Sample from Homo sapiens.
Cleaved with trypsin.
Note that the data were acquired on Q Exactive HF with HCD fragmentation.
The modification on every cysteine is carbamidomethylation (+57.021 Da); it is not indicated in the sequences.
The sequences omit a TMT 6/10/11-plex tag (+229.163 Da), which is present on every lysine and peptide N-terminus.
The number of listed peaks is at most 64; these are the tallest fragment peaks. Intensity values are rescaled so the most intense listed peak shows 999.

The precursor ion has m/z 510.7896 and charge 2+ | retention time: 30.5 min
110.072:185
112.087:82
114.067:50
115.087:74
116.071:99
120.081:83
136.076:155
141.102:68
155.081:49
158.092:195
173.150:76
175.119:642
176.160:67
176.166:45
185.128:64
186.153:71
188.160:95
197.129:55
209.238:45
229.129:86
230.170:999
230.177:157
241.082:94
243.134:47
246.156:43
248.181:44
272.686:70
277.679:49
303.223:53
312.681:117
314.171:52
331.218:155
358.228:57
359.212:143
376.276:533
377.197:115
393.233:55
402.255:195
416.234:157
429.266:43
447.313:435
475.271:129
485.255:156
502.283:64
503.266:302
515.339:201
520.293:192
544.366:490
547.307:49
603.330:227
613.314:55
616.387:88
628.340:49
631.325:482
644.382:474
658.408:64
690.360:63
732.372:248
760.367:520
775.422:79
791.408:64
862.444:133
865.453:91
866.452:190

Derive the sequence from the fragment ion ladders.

With m/z 510.7896 and charge 2+, the precursor has a neutral mass of 1019.565 Da.

y ions, from the C-terminus, starting at water plus a proton (19.018):
y1 175.119: +156.101 = R
y2 246.156: +71.037 = A
y3 377.197: +131.041 = M
y? 690.360: +313.163 = residues left unassigned
The last y ion falls 330.21 short of MH+, which corresponds to T with the terminal +229.16

b fragments, read from the N-terminus, starting with one proton (1.007):
b1 331.218: +330.211 = T with the terminal +229.16
b2 402.255: +71.037 = A
b3 515.339: +113.084 = L/I
b4 644.382: +129.043 = E
b5 775.422: +131.040 = M
Delta mass, final b ion to full peptide (MH+ minus water): 227.14 = a gap consistent with A + R, or L/I + N, or Q + V

Matched peptide: TALEMAR. Calculated mass: 1019.564 Da. The steps do not tell L from I, so the letters chosen there are not shown by the ladders.

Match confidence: 0.99
Peak labels:
112.087  imm(R-NH3)
158.092  y1-NH3+
175.119  y1+
229.129  y2-NH3+
230.170  tag ion
246.156  y2+
303.223  a1+
314.171  int(ALE)
331.218  b1+
377.197  y3+
402.255  b2+
515.339  b3+
616.387  a4+
644.382  b4+
690.360  y6+
775.422  b5+